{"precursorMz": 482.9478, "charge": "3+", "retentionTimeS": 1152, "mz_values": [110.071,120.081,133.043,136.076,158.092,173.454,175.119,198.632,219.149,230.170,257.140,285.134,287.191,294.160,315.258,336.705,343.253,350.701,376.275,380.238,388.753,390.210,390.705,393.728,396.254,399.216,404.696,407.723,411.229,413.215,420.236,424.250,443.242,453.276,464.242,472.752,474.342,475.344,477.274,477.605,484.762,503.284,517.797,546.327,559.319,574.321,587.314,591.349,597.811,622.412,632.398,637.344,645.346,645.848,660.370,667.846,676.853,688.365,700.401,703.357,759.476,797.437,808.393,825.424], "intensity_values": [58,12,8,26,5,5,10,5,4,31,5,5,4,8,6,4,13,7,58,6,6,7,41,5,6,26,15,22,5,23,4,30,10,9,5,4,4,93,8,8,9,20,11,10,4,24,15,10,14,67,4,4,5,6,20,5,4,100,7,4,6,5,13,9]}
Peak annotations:
ion	m/z
y1	376.275
y2	475.344
y3	622.412
y4	759.476
y4^2+	380.238
b1	343.253
b2	503.284
b3	574.321
b4	688.365
b5	825.424
b5^2+	413.215
b5-17	808.393
a1	315.258
a3	546.327
a4	660.370
p-17^3+	477.274
HF-28 internal	257.140
HF internal	285.134
immonium H	110.071
immonium F	120.081
immonium C(cam)	133.043
cleaved tag	230.170
p-17^3+ isotope	477.605
Peptide matches:
1. [+229.1629]-IC[+57.0215]ANHFVK[+229.1629] | 99%
PTMs: a TMT 6/10/11-plex tag on the N-terminus, carbamidomethylation on C2 and a TMT 6/10/11-plex tag on K8
Formula: C60[13C]8H109N15[15N]2O15S
Monoisotopic mass: 1445.8219 Da
Precursor error: -0.2 ppm
Cleavages seen: 7 of 7
Measured neutral mass: 1445.822 Da
Residues the ladder does not order: none

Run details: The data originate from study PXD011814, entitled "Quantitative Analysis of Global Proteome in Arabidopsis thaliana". Sample origin: Arabidopsis thaliana. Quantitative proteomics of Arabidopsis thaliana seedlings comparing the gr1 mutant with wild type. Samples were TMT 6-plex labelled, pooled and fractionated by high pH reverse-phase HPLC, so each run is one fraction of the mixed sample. Sample details: material: seedling. The protease here was trypsin. The peptide ions were fragmented by HCD; the mass spectrometer was Q Exactive.